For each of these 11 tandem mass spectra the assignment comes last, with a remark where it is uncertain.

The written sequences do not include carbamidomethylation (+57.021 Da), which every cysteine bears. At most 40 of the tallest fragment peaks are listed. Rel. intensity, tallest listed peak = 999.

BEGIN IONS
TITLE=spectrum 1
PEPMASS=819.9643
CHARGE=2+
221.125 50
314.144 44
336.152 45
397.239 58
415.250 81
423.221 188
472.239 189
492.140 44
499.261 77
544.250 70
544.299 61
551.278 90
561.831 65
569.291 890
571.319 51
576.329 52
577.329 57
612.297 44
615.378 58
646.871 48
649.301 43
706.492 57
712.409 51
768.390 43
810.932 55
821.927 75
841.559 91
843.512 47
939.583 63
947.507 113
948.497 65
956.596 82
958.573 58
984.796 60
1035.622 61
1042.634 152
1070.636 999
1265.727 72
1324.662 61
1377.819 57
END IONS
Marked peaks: no assignments
Possible identities: unassigned
Precursor neutral mass: 1637.914 Da

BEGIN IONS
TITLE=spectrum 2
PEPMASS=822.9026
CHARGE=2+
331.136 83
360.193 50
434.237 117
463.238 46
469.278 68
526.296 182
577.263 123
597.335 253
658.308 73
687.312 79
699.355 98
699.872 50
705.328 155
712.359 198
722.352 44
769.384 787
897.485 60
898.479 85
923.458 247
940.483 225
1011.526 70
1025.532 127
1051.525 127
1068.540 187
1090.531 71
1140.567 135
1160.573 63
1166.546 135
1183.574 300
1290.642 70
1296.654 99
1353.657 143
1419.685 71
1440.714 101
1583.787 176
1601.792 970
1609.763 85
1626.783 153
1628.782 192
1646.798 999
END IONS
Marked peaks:
| m/z | ion |
|---|---|
| 331.136 | y3-H2O |
| 722.352 | y6 |
| 923.458 | b7 |
| 1296.654 | b10 |
| 1353.657 | b11 |
Possible identities:
1. ERQLHMQLYPGWS [45%]
2. EIRQQRQEGEEDK [10%]
3. something unlisted [45%]
Precursor neutral mass: 1643.791 Da

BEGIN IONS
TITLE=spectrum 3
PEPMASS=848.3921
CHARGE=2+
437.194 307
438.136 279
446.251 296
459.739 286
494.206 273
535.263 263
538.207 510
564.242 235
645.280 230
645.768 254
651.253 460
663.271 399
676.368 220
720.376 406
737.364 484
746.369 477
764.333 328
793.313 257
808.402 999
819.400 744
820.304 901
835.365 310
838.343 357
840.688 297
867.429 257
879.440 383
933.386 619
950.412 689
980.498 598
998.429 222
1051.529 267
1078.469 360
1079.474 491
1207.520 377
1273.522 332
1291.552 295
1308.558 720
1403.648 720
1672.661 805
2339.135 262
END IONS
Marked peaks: no assignments
Possible identities: unknown
Precursor neutral mass: 1694.770 Da

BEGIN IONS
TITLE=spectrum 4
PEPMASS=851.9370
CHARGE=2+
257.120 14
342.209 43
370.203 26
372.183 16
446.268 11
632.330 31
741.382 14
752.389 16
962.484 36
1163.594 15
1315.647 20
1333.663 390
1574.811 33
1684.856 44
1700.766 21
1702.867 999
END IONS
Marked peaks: no assignments
Possible identities: none found
Precursor neutral mass: 1701.859 Da

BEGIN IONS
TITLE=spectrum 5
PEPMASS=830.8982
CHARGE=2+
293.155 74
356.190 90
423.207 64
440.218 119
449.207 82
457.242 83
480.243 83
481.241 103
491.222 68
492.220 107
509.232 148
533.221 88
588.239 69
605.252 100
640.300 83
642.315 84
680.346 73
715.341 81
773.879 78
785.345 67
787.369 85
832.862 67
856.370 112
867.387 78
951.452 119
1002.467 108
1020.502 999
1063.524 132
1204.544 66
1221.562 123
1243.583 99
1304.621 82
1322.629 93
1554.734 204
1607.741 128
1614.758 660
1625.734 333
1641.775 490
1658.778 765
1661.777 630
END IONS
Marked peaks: no assignments
Possible identities: not identified
Precursor neutral mass: 1659.782 Da

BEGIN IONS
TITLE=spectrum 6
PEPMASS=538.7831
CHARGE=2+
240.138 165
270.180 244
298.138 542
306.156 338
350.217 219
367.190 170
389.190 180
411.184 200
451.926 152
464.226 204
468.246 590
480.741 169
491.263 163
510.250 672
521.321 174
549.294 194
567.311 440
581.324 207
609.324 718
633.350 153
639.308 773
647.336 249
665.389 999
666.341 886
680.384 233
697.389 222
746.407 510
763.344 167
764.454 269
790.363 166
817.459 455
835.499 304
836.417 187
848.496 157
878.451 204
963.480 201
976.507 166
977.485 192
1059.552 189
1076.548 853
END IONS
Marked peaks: no assignments
Possible identities: unidentified
Precursor neutral mass: 1075.552 Da

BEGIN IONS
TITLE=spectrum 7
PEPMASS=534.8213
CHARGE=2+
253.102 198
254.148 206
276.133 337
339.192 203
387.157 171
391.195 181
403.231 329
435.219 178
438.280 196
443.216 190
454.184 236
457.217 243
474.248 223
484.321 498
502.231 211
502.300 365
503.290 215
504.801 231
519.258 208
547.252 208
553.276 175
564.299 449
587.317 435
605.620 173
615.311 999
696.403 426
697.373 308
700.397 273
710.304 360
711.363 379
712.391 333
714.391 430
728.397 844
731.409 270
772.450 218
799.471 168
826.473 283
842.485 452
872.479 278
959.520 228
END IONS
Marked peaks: no assignments
Possible identities: no confident match
Precursor neutral mass: 1067.628 Da

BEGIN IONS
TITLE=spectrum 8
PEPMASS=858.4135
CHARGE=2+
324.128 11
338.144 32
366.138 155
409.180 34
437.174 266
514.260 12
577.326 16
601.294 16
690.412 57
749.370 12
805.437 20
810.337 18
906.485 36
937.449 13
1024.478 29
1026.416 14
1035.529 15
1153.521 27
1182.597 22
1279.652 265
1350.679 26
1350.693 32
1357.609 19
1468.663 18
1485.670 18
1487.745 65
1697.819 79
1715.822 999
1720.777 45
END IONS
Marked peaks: no assignments
Possible identities: none found
Precursor neutral mass: 1714.812 Da

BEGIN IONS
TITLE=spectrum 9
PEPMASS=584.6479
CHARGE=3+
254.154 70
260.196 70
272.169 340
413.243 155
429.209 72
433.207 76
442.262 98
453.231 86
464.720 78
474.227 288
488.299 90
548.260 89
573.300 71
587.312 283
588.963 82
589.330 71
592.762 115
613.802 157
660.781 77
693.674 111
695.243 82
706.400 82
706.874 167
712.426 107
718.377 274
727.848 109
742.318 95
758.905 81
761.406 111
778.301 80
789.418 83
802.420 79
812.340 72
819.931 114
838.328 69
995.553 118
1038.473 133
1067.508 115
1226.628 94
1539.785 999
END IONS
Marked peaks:
| m/z | ion |
|---|---|
| 272.169 | y2 |
| 474.227 | y4 |
| 589.330 | b10 2+ |
| 789.418 | y7 |
Possible identities:
1. [Acetyl]-MSKVSFKITLTSDPR [40%]
2. something unlisted [60%]
Precursor neutral mass: 1750.922 Da

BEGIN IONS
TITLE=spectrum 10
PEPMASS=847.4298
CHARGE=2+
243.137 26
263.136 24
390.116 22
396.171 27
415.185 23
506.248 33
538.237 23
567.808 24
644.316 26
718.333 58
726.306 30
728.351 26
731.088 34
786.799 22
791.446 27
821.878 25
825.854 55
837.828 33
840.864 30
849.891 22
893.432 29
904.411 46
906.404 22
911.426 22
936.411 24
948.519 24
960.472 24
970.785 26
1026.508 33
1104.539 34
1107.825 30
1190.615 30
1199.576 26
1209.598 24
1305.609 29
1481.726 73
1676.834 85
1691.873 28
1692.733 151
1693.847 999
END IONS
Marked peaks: no assignments
Possible identities: unknown
Precursor neutral mass: 1692.845 Da

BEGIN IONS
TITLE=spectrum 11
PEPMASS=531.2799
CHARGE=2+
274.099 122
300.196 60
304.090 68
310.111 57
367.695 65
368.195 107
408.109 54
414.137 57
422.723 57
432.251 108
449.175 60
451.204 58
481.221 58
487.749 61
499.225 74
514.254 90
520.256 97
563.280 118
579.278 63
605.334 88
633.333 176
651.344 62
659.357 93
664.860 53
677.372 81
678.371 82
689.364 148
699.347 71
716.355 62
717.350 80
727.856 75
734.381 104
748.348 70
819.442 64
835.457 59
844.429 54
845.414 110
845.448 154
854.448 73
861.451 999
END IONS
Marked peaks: no assignments
Possible identities: no reliable match
Precursor neutral mass: 1060.545 Da

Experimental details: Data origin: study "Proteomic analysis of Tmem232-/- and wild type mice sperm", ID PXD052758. Biological source: Mus musculus. The proteins were cleaved with trypsin. The spectra were recorded on timsTOF Pro. Fragment peaks have been charge-reduced to 1+ wherever their charge could be determined.